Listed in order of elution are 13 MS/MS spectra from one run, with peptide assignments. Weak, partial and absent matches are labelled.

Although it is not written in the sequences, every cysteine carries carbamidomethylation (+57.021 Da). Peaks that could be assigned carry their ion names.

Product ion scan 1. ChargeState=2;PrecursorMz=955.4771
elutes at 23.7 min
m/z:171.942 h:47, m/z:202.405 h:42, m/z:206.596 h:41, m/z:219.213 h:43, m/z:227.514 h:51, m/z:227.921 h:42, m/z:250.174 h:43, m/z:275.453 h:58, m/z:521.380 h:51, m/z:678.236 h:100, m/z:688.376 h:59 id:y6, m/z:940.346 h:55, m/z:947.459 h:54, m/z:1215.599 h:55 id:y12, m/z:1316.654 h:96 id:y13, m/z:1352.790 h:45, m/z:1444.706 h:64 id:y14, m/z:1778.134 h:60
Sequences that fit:
#1 SAVAHQTGNLAGDSANQLR (60%)

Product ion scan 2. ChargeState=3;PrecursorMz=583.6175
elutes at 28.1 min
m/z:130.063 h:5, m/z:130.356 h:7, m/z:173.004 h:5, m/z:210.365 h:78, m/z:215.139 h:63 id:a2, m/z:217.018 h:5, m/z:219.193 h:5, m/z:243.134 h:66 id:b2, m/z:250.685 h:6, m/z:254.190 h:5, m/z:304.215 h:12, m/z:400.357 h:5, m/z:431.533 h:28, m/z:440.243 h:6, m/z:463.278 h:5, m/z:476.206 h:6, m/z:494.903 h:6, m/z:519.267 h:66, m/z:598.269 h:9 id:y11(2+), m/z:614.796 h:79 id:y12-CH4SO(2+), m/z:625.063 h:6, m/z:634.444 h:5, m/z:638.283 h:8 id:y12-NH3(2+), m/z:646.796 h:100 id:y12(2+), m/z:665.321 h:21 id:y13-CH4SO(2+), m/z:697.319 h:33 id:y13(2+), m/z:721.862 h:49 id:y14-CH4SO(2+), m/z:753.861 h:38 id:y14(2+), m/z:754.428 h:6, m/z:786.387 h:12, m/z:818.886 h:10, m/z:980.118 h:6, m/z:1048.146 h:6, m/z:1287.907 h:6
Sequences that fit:
#1 LELTPGSEGM(ox)GGCIRR (90%)
Calculated monoisotopic mass: 1747.8345 Da
Error: -2.2 ppm
Explained intensity: 60%
Bond coverage: 4 of 15
From protein: Cysteine synthase (cysK, P73410)
Location: 116-131

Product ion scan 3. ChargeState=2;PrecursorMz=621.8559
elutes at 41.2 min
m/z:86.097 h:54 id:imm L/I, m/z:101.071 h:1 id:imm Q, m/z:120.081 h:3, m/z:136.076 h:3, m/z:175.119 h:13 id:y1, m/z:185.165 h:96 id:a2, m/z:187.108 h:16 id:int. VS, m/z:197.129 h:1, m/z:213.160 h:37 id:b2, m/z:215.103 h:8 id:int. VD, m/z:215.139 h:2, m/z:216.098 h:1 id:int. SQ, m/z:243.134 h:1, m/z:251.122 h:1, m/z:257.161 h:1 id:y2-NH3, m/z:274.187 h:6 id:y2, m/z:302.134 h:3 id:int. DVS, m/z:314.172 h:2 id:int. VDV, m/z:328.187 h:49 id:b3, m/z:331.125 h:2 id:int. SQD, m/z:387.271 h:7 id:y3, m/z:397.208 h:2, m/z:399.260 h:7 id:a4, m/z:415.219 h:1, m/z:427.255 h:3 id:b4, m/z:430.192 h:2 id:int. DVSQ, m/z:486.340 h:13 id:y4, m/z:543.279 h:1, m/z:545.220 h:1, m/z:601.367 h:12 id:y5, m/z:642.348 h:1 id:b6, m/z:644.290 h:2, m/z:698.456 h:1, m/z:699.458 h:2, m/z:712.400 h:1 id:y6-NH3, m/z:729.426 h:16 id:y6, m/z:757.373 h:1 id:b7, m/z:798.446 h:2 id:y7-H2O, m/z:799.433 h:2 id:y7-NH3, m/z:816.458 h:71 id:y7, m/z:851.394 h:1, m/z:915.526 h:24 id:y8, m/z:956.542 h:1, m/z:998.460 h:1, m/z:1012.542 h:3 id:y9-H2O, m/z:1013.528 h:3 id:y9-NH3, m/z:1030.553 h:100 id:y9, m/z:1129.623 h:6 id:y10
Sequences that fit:
#1 LVDVSQDVIVR (99%)
Calculated monoisotopic mass: 1241.6980 Da
Error: -0.6 ppm
Explained intensity: 96%
Bond coverage: 10 of 10
From protein: DNA-directed RNA polymerase subunit beta' (rpoC2, P73334)
Location: 200-210

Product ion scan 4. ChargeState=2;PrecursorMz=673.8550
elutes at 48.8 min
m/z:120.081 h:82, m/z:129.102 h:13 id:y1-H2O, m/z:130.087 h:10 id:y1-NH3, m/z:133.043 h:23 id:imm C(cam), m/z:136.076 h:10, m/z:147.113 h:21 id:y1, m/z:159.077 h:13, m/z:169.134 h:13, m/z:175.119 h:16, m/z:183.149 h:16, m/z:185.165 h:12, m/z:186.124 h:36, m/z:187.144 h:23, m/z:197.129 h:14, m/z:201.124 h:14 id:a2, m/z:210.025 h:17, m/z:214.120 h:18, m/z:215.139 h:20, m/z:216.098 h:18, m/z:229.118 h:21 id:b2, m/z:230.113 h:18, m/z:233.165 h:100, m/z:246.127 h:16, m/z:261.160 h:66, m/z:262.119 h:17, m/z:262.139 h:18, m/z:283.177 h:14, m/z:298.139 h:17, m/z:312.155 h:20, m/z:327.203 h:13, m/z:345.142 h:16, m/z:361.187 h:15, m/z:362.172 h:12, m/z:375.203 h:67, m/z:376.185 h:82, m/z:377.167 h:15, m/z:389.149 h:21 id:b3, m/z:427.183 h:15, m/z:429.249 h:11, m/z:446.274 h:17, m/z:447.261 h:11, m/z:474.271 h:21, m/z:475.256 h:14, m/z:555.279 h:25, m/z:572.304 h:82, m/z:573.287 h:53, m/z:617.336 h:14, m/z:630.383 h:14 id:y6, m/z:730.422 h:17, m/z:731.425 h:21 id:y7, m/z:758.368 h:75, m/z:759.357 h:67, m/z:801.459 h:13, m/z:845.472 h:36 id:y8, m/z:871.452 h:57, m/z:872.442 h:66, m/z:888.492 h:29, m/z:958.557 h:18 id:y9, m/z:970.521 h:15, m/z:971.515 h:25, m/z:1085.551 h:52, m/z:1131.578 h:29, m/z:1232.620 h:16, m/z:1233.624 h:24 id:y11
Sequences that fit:
#1 LDCLNTAADLLK (90%)
Calculated monoisotopic mass: 1345.6912 Da
Error: +3.2 ppm
Explained intensity: 13%
Bond coverage: 7 of 11
From protein: Slr1800 protein (slr1800, P72814)
Location: 261-272

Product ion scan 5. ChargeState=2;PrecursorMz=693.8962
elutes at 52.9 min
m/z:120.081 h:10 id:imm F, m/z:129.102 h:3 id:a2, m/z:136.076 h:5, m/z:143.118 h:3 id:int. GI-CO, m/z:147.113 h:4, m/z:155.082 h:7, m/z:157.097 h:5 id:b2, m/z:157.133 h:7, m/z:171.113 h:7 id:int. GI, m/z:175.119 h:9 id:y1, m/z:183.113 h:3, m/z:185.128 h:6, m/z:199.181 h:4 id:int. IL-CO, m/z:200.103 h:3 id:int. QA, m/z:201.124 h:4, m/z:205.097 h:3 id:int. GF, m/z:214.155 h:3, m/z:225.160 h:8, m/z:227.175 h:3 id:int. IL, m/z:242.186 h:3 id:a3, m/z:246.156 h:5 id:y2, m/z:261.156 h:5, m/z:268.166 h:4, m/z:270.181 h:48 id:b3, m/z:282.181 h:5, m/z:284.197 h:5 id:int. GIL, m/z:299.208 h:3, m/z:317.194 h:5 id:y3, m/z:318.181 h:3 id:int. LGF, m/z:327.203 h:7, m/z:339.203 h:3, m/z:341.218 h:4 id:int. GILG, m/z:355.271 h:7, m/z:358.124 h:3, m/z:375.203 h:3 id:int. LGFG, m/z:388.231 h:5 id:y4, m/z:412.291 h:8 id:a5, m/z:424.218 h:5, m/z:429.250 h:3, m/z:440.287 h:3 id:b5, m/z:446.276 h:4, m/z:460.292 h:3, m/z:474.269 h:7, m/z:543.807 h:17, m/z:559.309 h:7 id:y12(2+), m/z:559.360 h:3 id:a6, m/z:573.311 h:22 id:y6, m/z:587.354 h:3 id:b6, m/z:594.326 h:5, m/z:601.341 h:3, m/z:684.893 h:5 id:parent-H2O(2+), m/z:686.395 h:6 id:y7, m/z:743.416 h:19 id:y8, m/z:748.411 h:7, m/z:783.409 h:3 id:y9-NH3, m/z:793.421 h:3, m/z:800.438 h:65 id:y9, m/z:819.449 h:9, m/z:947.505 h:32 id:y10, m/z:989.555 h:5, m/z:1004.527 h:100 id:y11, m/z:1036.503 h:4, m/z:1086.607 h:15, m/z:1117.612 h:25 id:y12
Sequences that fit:
#1 VGILGFGGLGQAAAR (99%)
Calculated monoisotopic mass: 1385.7779 Da
Error: -0.1 ppm
Explained intensity: 72%
Bond coverage: 12 of 14
From protein: (S)-8-amino-7-oxononanoate synthase BioU (bioU, Q55650)
Location: 11-25

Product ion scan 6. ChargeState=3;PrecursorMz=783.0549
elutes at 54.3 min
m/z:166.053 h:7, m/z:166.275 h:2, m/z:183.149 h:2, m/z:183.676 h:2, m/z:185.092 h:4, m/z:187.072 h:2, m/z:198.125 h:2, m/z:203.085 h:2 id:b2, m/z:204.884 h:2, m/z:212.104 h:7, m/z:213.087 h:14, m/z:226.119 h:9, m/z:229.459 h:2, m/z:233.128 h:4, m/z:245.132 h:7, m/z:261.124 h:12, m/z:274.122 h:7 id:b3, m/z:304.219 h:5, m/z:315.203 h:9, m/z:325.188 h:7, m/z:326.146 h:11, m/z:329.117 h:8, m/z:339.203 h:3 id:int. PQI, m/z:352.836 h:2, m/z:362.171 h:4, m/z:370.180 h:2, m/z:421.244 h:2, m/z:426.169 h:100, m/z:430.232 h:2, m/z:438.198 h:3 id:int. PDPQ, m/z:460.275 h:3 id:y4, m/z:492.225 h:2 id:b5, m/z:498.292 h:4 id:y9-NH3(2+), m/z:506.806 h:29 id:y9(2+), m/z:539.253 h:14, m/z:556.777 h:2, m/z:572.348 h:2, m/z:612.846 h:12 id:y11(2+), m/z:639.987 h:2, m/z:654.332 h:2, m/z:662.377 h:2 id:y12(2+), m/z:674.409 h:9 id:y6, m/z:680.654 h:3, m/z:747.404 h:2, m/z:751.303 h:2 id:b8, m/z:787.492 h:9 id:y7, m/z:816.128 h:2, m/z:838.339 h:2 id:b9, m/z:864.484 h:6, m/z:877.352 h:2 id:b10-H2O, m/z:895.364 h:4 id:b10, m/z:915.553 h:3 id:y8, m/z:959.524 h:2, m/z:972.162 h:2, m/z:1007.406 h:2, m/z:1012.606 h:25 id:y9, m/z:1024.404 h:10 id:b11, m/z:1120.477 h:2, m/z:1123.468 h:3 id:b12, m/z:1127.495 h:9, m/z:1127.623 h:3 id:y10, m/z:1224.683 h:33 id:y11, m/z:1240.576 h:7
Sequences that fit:
#1 MAAFASDGSGEVPDPQITLVVDK (99%)
Calculated monoisotopic mass: 2346.1413 Da
Error: +0.7 ppm
Explained intensity: 37%
Bond coverage: 14 of 22
From protein: Heat shock protein (htpG, P74702)
Location: 48-70

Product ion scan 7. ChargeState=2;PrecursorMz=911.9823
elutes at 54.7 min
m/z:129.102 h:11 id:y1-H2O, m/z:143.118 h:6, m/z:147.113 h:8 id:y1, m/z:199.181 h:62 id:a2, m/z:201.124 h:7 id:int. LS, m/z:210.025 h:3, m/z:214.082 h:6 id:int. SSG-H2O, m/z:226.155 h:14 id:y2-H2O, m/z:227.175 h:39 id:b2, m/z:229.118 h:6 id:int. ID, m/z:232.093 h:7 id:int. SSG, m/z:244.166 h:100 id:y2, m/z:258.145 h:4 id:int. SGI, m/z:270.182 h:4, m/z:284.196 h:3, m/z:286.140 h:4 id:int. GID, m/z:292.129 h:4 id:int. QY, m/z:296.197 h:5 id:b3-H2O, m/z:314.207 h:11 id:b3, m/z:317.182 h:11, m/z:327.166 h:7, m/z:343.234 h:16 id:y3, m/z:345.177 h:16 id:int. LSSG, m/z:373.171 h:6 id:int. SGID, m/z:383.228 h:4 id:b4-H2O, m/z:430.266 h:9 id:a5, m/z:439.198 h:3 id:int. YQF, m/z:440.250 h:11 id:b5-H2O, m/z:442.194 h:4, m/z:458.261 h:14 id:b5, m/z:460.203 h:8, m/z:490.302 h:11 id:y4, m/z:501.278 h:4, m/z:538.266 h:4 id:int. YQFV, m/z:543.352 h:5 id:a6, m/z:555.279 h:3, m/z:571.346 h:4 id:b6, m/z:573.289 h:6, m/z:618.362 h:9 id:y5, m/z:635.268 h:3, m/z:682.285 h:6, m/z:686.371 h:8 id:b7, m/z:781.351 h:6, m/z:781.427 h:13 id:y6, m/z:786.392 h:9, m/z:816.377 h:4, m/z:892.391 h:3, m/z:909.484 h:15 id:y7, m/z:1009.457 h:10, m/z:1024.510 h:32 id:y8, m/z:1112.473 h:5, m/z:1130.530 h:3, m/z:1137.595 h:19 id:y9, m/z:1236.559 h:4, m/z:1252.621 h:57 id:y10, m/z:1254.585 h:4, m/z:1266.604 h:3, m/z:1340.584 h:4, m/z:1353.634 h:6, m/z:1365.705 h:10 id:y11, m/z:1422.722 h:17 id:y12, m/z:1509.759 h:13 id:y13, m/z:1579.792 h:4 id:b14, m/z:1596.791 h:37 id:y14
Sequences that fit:
#1 ILSSGIDLDQYQFVPK (99%)
Calculated monoisotopic mass: 1821.9513 Da
Error: -0.7 ppm
Explained intensity: 83%
Bond coverage: 14 of 15
From protein: Slr1166 protein (slr1166, P74242)
Location: 166-181

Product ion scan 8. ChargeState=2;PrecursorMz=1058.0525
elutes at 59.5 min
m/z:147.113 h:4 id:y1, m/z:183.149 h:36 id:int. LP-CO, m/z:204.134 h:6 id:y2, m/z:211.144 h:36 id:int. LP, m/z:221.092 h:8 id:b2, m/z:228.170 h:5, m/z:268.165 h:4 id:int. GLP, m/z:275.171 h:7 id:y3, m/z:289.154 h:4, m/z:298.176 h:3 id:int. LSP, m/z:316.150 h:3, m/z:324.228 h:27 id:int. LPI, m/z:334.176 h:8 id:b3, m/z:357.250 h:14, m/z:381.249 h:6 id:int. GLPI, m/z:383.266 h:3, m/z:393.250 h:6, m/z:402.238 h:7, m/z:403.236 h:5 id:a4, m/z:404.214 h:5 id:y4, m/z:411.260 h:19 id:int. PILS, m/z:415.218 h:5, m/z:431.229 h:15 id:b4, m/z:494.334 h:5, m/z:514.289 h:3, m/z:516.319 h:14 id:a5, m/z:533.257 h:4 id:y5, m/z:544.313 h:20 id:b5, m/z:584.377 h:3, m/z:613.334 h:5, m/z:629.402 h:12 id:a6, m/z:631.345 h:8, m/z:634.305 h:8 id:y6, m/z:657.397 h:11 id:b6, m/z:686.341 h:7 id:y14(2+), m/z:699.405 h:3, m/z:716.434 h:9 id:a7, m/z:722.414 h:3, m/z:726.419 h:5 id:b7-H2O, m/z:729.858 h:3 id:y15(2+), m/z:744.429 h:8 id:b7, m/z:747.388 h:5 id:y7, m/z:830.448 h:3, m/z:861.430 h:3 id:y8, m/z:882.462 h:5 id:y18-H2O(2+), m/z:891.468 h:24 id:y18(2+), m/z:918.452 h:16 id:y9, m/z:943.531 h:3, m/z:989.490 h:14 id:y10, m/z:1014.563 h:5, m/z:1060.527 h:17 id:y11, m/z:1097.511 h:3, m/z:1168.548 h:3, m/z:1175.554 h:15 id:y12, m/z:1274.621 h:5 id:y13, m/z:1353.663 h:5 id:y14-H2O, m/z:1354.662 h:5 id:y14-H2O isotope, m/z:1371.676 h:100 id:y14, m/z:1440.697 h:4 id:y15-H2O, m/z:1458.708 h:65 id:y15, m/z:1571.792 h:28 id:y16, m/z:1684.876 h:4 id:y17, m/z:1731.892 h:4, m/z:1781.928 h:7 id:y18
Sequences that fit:
#1 YGLPILSPVDAAGNLTEEAGK (99%)
Calculated monoisotopic mass: 2114.0895 Da
Error: +0.4 ppm
Explained intensity: 86%
Bond coverage: 19 of 20
From protein: Isoleucine--tRNA ligase (ileS, P73505)
Location: 357-377

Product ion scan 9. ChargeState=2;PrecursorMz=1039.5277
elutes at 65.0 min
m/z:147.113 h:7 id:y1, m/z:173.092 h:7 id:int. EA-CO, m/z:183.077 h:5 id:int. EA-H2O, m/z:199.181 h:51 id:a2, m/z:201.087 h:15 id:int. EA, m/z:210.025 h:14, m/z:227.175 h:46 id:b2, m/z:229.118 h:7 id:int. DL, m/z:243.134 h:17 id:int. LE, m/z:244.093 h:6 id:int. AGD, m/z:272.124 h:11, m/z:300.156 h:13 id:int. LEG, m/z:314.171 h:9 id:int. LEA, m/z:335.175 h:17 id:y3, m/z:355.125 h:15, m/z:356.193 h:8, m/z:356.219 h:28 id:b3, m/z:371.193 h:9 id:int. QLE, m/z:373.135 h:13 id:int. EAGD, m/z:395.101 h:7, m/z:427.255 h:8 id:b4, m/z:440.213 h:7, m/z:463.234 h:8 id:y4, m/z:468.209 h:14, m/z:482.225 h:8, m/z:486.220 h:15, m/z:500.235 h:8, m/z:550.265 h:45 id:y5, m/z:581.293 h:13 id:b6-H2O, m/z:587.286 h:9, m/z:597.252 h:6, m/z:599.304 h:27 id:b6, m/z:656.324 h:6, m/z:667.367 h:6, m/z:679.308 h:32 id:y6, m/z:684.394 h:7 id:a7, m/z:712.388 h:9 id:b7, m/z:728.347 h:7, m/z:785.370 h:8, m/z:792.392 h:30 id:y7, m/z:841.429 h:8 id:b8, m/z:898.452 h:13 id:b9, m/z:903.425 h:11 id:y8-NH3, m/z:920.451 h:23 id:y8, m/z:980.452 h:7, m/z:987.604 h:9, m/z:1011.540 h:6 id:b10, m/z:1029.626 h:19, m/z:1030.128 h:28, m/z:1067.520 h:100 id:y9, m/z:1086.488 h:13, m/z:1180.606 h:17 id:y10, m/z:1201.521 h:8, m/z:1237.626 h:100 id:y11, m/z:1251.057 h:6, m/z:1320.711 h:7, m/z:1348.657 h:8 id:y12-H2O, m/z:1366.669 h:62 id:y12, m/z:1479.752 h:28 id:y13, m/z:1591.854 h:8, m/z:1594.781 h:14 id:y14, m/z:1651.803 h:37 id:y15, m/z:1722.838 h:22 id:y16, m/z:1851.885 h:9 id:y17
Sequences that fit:
#1 LLEAGDLEGIFQLESQGMK (99%)
Calculated monoisotopic mass: 2077.0402 Da
Error: +0.3 ppm
Explained intensity: 78%
Bond coverage: 16 of 18
From protein: DNA polymerase III subunit alpha (Fragments) (dnaE-N, P74750)
Location: 624-642

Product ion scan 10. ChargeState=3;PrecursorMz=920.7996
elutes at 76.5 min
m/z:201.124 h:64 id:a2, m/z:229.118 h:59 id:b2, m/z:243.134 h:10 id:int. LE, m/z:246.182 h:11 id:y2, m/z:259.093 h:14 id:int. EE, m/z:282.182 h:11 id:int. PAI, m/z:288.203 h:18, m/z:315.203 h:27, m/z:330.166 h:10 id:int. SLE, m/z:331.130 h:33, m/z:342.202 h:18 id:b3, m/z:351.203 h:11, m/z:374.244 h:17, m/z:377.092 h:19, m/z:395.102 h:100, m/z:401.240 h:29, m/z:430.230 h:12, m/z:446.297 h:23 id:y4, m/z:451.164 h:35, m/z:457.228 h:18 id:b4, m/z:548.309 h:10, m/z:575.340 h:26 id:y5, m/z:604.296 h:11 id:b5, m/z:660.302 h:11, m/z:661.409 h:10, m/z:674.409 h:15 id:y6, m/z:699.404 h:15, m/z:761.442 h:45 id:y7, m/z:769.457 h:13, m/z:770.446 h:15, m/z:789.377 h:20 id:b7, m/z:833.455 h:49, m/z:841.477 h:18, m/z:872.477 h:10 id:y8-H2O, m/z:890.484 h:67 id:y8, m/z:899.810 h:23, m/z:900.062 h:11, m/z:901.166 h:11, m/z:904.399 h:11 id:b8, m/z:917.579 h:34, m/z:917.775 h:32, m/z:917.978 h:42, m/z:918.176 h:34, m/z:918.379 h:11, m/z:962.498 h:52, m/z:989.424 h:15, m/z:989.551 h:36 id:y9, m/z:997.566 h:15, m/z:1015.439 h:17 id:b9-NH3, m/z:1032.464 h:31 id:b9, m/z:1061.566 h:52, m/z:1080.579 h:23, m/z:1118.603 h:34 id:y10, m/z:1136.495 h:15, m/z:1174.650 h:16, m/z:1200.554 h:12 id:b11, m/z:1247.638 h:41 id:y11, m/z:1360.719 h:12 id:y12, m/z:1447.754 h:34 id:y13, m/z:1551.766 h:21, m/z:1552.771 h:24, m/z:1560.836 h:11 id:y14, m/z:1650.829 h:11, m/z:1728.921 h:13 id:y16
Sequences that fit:
#1 DLLDFNADQPAISLEEVESVESIVK (99%)
Calculated monoisotopic mass: 2759.3753 Da
Error: +0.6 ppm
Explained intensity: 44%
Bond coverage: 19 of 24
From protein: Ferredoxin-dependent glutamate synthase 2 (gltS, P55038)
Location: 880-904

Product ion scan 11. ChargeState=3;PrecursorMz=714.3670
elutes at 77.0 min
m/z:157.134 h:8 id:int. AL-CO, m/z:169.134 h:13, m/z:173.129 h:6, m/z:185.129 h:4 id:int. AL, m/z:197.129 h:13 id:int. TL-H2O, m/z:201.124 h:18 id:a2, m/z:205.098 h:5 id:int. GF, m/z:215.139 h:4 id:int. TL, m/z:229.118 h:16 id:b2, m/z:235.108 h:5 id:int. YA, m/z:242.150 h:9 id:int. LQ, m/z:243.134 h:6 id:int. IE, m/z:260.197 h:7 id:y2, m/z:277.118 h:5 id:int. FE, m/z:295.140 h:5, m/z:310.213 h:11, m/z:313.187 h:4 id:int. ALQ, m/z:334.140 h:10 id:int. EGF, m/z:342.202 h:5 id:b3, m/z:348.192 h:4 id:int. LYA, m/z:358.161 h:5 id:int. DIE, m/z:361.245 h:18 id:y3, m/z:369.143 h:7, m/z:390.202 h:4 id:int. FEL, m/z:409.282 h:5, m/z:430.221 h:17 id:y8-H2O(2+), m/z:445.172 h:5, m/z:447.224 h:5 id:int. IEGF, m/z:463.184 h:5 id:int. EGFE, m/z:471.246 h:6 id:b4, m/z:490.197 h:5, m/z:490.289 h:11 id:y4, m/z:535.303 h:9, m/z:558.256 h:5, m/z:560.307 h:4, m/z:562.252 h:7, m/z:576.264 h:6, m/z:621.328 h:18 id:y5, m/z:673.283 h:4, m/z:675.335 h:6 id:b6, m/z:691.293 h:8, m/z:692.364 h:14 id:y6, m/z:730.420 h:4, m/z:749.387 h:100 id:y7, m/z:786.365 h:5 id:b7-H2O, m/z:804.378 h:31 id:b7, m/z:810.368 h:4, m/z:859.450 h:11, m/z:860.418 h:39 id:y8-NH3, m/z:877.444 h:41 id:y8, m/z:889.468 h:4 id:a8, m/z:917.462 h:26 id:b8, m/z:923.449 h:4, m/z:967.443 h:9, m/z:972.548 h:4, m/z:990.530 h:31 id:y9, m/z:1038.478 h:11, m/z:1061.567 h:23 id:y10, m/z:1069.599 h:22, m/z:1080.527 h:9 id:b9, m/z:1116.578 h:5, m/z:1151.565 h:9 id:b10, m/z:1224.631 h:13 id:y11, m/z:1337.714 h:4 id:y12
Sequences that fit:
#1 IDIEGFELYALQGAMETLK (99%)
Calculated monoisotopic mass: 2140.0762 Da
Error: +1.4 ppm
Explained intensity: 76%
Bond coverage: 15 of 18
From protein: Sll1456 protein (sll1456, P73445)
Location: 237-255

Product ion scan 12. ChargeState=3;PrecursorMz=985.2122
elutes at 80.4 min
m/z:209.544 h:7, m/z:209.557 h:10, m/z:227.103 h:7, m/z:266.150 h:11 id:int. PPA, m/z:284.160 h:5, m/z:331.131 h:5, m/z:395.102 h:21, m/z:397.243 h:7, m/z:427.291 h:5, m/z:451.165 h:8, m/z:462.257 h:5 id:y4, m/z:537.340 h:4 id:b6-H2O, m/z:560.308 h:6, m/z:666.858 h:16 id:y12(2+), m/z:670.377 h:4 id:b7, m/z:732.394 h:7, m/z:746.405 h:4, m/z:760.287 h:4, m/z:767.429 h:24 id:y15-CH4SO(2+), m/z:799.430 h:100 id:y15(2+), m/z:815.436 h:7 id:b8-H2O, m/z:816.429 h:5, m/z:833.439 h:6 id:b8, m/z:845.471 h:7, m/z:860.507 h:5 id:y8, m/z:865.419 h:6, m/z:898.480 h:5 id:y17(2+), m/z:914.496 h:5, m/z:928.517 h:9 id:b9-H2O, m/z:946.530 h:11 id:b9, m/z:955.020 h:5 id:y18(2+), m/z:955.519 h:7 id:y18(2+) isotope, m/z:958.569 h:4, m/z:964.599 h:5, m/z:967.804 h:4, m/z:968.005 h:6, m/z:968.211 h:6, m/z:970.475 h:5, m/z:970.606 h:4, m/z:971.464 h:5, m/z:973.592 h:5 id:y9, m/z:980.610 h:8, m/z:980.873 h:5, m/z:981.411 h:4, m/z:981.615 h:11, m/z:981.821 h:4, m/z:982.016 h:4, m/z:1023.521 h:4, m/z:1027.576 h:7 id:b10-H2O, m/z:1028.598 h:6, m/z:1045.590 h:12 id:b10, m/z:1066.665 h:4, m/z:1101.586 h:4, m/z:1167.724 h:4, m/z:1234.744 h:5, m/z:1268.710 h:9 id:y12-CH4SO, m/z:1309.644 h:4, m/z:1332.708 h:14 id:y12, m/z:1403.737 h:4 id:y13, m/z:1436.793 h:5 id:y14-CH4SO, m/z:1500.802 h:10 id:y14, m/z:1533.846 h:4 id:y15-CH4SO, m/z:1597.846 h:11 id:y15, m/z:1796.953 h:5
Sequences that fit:
#1 TVIGLADYLVLPTPPAPM(ox)DLTALIDTVK (90%)
Calculated monoisotopic mass: 2952.6133 Da
Error: +0.5 ppm
Explained intensity: 57%
Bond coverage: 12 of 27
From protein: Slr0110 protein (slr0110, Q55886)
Location: 97-124

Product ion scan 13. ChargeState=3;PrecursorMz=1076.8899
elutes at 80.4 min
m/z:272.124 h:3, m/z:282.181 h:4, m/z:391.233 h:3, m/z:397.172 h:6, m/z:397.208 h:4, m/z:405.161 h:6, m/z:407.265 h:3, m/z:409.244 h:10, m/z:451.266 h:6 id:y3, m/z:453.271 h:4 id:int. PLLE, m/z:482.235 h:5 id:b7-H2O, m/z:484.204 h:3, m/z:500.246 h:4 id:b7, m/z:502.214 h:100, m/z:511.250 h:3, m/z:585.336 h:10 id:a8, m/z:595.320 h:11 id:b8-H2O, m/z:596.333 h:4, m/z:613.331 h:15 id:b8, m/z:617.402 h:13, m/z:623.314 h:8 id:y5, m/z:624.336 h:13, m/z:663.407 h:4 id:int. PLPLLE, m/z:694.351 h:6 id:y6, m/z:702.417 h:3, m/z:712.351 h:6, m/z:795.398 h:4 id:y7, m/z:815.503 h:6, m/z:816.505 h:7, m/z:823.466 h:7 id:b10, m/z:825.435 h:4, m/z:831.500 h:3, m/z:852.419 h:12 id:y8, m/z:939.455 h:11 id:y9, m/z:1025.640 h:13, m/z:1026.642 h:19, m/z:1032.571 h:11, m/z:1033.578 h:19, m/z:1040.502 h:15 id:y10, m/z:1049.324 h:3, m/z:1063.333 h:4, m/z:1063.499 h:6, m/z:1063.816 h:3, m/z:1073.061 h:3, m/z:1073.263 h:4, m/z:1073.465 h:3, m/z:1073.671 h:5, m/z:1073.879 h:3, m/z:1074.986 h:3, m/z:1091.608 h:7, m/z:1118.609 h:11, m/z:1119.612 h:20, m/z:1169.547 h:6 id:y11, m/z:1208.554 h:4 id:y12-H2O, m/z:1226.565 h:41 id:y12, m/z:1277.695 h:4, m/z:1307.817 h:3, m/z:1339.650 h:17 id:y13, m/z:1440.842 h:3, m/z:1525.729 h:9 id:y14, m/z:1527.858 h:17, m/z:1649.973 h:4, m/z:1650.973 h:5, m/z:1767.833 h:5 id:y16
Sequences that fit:
#1 AGVGASGIPLPLLESVNQWLGETSGTAGDYLR (90%)
Calculated monoisotopic mass: 3227.6463 Da
Error: +0.5 ppm
Explained intensity: 35%
Bond coverage: 15 of 31
From protein: Putative amidase (sll0828, Q55424)
Location: 356-387

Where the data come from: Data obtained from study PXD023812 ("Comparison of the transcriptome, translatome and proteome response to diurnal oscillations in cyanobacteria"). The sample originates from Synechocystis sp. PCC 6803 substr. GT-I. The proteins were cleaved with trypsin. Recorded with HCD fragmentation (instrument: Q Exactive HF).